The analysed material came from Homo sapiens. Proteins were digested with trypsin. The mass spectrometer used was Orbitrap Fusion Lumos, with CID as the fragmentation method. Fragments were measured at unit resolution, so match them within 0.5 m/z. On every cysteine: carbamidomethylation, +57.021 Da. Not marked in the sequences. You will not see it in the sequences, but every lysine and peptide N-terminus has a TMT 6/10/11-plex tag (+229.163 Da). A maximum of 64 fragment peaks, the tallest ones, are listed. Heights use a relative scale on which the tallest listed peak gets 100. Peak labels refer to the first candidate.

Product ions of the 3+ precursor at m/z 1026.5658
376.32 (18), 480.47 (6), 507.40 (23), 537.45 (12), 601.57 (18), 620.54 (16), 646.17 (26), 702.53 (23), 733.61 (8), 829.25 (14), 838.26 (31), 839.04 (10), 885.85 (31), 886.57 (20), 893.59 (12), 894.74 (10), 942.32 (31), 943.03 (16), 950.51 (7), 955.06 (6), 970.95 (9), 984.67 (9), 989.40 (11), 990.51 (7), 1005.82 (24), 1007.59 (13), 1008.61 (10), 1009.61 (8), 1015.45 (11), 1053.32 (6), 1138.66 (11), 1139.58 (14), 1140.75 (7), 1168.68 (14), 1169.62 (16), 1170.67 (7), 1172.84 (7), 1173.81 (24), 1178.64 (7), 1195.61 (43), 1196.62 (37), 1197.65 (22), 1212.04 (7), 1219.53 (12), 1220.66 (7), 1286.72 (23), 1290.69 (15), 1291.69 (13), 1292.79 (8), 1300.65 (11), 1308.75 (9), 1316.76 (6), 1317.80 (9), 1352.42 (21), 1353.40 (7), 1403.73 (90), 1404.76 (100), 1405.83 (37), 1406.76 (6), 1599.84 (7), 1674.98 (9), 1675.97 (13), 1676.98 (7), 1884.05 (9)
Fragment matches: 376.32: y(1) | 507.40: y(2) | 620.54: y(3) | 733.61: y(4) | 893.59: y(5) | 1007.59: y(6) | 1138.66: y(7) | 1195.61: y(8) | 1308.75: y(9) | 1674.98: y(13) | 838.26: y(13)++ | 1219.53: b(8) | 1290.69: b(9) | 1403.73: b(10) | 1599.84: b(12) | 829.25: b(13)++ | 885.85: b(14)++ | 942.32: b(15)++ | 970.95: b(16)++ | 1178.64: y(8)-NH3 | 1404.76: y(10)-NH3 | 702.53: b(10)++ or y(10)-H2O++ | 1008.61: y(6) M+1 | 1196.62: y(8) M+1 | 1405.83: y(10)-NH3 M+1
Interpretation: IEQEFLTEALPVGLIGMNCILMK
How sure: almost certain, 99%
Species: Homo sapiens | Observed mass: 3076.676 Da | Stretches of unproven order: I1-E8, P11-V12